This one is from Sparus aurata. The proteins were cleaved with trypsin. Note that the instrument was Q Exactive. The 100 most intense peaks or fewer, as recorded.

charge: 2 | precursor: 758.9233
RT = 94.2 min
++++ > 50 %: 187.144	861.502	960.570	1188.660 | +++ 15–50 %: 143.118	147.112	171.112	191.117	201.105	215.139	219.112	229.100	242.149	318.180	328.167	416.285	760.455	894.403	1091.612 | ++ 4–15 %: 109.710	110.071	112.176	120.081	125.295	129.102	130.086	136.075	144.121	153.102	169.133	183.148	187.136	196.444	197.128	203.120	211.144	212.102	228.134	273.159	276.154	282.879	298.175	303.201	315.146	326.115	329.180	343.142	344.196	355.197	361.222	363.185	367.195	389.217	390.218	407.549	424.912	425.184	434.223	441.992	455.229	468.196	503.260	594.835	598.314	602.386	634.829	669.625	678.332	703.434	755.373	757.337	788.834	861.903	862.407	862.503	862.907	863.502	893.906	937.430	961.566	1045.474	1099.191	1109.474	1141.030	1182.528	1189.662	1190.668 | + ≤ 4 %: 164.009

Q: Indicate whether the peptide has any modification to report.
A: No modifications to list.

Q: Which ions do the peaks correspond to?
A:
147.11	y1 +K
303.20	y3 +GV
416.29	y4 +L
602.39	y6 +SV
703.43	y7 +T
861.50	y9 +TG
960.57	y10 +V
1091.61	y11 +M
1188.66	y12 +P
594.84	y12++
215.14	b2 +TL
329.18	b3 +N
129.10	y1-H2O
130.09	y1-NH3
197.13	b2-H2O
187.14	a2
143.12	int LG-CO
171.11	int LG
201.11	int PM-CO
212.10	int NP
228.13	int LN
229.10	int PM
328.17	int PMV
343.14	int NPM
144.12	int LG-CO M+1
862.50	y9 M+1
863.50	y9 M+2
961.57	y10 M+1
1189.66	y12 M+1
1190.67	y12 M+2

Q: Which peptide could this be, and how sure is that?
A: TLNPMVTGTSVLGVK (0.99)

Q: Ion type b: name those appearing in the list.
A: b2 and b3.